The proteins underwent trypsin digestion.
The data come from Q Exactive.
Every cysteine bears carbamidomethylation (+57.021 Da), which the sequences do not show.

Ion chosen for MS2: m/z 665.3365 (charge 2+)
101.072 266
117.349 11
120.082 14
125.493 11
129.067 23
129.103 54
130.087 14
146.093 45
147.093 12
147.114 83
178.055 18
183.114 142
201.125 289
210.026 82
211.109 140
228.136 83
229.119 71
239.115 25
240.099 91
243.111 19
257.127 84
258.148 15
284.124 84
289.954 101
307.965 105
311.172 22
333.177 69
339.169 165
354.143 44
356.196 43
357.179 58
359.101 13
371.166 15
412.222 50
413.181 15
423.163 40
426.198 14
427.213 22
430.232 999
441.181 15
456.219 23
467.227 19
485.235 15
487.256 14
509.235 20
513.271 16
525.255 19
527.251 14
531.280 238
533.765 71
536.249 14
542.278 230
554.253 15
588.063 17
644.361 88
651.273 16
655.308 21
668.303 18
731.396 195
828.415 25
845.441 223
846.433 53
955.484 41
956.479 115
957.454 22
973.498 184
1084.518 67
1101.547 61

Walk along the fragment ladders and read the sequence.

A neutral mass of 1328.658 Da follows from the precursor at m/z 665.3365 with charge 2+.

y series, read from the C-terminus, beginning at water plus a proton (19.018):
y1 147.114: +128.096 = K
y(n) 333.177: +186.063 = a gap that fits W, or A + D, or E + G (order open)
y(n) 430.232: +97.055 = P
y(n) 531.280: +101.048 = T
y(n) 644.361: +113.081 = L/I
y(n) 731.396: +87.035 = S
y(n) 845.441: +114.045 = N
y(n) 973.498: +128.057 = Q
y(n) 1101.547: +128.049 = Q
The last y ion falls 228.12 short of MH+, which corresponds to a gap that fits D + L/I, or E + V (order open)

From the N-terminus, the b series, with one proton (1.007) as its origin:
b2 229.119: +228.112 = a gap that fits D + L/I, or E + V, or M + P (order open)
b3 357.179: +128.060 = Q
b4 485.235: +128.056 = Q

Putting the steps together: [gap 228.112]QQNSLTP[gap 186.063]K. This is not a full sequence. Read L as L or I.

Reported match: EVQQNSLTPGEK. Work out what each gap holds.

EV weighs 228.111, for the gap of 228.112.
GE weighs 186.064, for the gap of 186.063.
Calculated mass 1328.657 Da; observed 1328.658 Da.

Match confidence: 99%
Interpreted peaks:
imm(Q)	101.072
y1-H2O	129.103
y1-NH3	130.087
y1	147.114
a2	201.125
b2-H2O	211.109
int(VQ)	228.136
b2	229.119
int(QN)	243.111
int(QQ)	257.127
y2-H2O	258.148
int(PGE)	284.124
y3	333.177
b3-H2O	339.169
int(VQQ)	356.196
b3	357.179
int(QQN)	371.166
y4-H2O	412.222
y4	430.232
b4-H2O	467.227
b4	485.235
y9++	487.256
y5-H2O	513.271
y5	531.280
y10-H2O++	542.278
y6	644.361
b6-H2O	668.303
y7	731.396
y8-NH3	828.415
y8	845.441
y9-H2O	955.484
y9-NH3	956.479
y9	973.498
y10-NH3	1084.518
y10	1101.547